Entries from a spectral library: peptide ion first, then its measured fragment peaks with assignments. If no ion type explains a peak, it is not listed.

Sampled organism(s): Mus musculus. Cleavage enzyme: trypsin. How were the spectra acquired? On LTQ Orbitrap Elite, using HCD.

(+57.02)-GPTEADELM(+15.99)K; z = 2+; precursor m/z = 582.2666
573.2630(100) "precursor-H2O 2+",
722.3399(76) "y6",
525.2452(58) "y9 2+",
952.4277(52) "y8",
851.3839(47) "y7",
651.3007(33) "y5",
550.2678(28) "precursor-CH4SO 2+",
536.2737(21) "y4",
147.1126(19) "y1",
129.1020(17) "y1-H2O",
888.4337(15) "y8-CH4SO",
294.1481(15) "y2",
212.1028(15) "b2",
442.1950(15) "b4",
424.1833(14) "b4-H2O",
407.2337(14) "y3",
184.1077(13) "a2",
516.2389(13) "y9-H2O 2+",
493.2424(12) "y9-CH4SO 2+",
658.3374(10) "y6-CH4SO",
468.2083(8) "y8-NH3 2+",
628.2499(8) "b6",
513.2363(7) "b5",
833.3650(7) "y7-H2O"
P(correct): 0.90

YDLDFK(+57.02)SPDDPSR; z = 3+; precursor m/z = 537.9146
136.0754(100) "Imm-Y",
667.3231(99) "y11 2+",
359.2036(86) "y3",
553.2673(69) "y9 2+",
279.0975(63) "b2",
724.8356(61) "y12 2+",
610.7819(56) "y10 2+",
251.1022(51) "a2",
773.3428(47) "y7",
686.3088(36) "y6",
474.2304(23) "y4",
343.6585(19) "y6 2+",
479.7343(18) "y8 2+",
229.1183(15) "internal DL",
175.1187(11) "y1",
532.2436(11) "precursor-NH3 3+",
333.1919(10) "internal FK(+57.02)",
201.1230(9) "internal DL-CO",
420.2260(9) "internal FK(+57.02)S",
507.2105(8) "b4",
392.1838(8) "b3",
387.1740(7) "y7 2+"
P(correct): 0.90

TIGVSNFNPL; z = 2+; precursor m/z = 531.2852
229.1544(100) "y2",
187.1437(55) "a2",
215.1387(20) "b2",
833.4135(11) "b8",
120.0804(10) "Imm-F",
816.3925(9) "b8-NH3",
326.1709(8) "y3-NH3",
272.1610(7) "b3",
815.4023(6) "b8-H2O",
371.2282(5) "b4",
522.2738(5) "precursor-H2O 2+",
463.1916(5) "internal SNFN",
343.1962(5) "y3",
719.3705(4) "b7",
702.3474(4) "b7-NH3",
343.2347(4) "a4",
262.1176(3) "internal NF",
701.3614(3) "b7-H2O",
197.1283(3) "b2-H2O",
572.3077(3) "b6",
202.0827(3) "internal SN",
691.3458(2) "y6",
555.2803(2) "b6-NH3",
473.2408(2) "y4-NH3"
P(correct): 0.99

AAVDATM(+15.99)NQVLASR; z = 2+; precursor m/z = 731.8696
333.1880(100) "y3",
446.2721(86) "y4",
1035.5238(80) "y9",
262.1508(58) "y2",
934.4767(56) "y8",
787.4428(50) "y7",
1221.5870(45) "y11",
722.8645(39) "precursor-H2O 2+",
545.3413(38) "y5",
1106.5629(37) "y10",
660.8325(31) "y12 2+",
357.1761(31) "b4",
602.2943(24) "y11-H2O 2+",
518.2670(22) "y9 2+",
143.0810(22) "b2",
242.1494(21) "b3",
673.3974(20) "y6",
175.1185(19) "y1",
611.2975(15) "y11 2+",
1017.4757(15) "b10",
286.1396(15) "internal AVD",
544.7809(15) "y10-H2O 2+",
428.2142(14) "b5",
652.3257(13) "y12-NH3 2+",
699.8700(12) "precursor-CH4SO 2+",
971.5253(12) "y9-CH4SO",
553.7857(12) "y10 2+",
1018.4924(12) "y9-NH3",
651.8298(11) "y12-H2O 2+",
1000.4438(11) "b10-NH3",
1157.5903(10) "y11-CH4SO",
602.7869(10) "y11-NH3 2+",
918.4037(10) "b9",
999.4567(8) "b10-H2O",
870.4785(8) "y8-CH4SO",
511.2504(8) "b6-H2O",
1130.5421(8) "b11",
658.2840(8) "b7-H2O",
529.2593(8) "b6",
400.2186(7) "a5",
1204.5631(6) "y11-NH3",
1203.5697(6) "y11-H2O",
215.1025(6) "internal VD",
467.7458(6) "y8 2+",
900.3912(6) "b9-H2O",
696.3483(5) "y13 2+"
P(correct): 0.99